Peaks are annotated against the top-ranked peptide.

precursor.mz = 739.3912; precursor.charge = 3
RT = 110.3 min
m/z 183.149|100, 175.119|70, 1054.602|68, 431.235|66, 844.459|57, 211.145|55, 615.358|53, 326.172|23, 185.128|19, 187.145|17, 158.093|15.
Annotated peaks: y_1 +R 175.119, y_4 +GQA 431.235, y_6 +AL 615.358, y_8 +TQ 844.459, y_10 +PI 1054.602, b_2 +LA 185.128, y_1-NH3 158.093, LP-CO internal 183.149, LP internal 211.145
Assignment: LAELESFDSGLPITQALGQAR
Reliability: probable
Modified residues: none
Calculated monoisotopic mass: 2215.1485 Da
Precursor mass error: +1.5 ppm
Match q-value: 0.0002
Observed mass: 2215.152 Da
Residues the ladder does not order: L1-A2, E3-L11, P12-I13, T14-Q15, A16-L17, G18-A20

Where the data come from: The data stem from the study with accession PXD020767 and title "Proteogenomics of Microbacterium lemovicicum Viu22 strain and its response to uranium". The sample was taken from Microbacterium sp. LEw-1055. Experimental condition: strain: Viu22. enzyme=trypsin. Tandem mass spectra were obtained on Q Exactive HF.